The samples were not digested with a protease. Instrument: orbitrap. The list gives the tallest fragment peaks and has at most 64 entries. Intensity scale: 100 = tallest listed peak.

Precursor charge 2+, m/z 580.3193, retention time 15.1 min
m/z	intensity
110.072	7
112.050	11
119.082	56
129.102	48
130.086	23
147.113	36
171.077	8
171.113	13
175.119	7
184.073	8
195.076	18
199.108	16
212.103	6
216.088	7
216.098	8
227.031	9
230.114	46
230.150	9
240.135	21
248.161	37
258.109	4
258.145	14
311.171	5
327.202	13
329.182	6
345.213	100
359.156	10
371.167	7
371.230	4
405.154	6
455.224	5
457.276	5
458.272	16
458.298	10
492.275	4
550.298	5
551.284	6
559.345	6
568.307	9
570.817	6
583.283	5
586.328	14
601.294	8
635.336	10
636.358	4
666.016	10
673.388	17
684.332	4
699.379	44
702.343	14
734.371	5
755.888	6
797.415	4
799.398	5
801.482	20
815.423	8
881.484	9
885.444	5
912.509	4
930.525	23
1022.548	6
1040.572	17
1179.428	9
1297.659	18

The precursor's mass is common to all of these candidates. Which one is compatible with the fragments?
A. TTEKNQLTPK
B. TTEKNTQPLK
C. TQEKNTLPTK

(C)
Matched fragment ions of the b and y series: 5 for A, 1 for B and 13 for C.

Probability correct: 99%
Ions assigned: [(345.213, "y3"), (129.102, "y1-H2O"), (230.114, "b2"), (248.161, "y2"), (147.113, "y1"), (130.086, "y1-NH3"), (930.525, "y8"), (240.135, "internal EK-H2O"), (801.482, "y7"), (1040.572, "y9-H2O"), (673.388, "y6"), (199.108, "internal PT"), (702.343, "b6"), (258.145, "internal EK"), (327.202, "y3-H2O"), (171.113, "internal PT-CO"), (359.156, "b3"), (458.298, "y4"), (230.150, "y2-H2O"), (601.294, "b5"), (216.098, "internal NT"), (815.423, "b7"), (212.103, "b2-H2O"), (559.345, "y5"), (329.182, "internal NTL"), (457.276, "internal KNTL"), (583.283, "b5-H2O"), (311.171, "internal NTL-H2O"), (797.415, "b7-H2O"), (258.109, "internal QE"), (684.332, "b6-H2O"), (912.509, "y8-H2O")]